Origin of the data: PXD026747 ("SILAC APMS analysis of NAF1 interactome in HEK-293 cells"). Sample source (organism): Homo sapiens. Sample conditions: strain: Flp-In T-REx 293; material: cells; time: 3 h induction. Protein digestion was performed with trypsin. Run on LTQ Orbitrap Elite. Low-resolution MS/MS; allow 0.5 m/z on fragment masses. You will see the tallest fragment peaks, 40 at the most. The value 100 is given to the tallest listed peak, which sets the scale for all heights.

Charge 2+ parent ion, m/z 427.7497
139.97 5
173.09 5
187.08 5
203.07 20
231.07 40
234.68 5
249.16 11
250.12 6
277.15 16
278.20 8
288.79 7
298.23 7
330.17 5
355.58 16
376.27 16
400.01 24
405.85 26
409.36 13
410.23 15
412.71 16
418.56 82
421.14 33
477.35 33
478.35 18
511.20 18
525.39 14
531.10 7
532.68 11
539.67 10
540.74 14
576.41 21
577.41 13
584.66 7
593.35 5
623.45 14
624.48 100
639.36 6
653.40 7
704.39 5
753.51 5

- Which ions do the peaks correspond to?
  203.07 → a2
231.07 → b2
298.23 → y2
330.17 → b3
418.56 → precursor-H2O^2
525.39 → y4
624.48 → y5
704.39 → b6
753.51 → y6

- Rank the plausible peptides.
  - TEVQVFK[+4.0251] (99%)

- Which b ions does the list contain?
  b2, b3 and b6.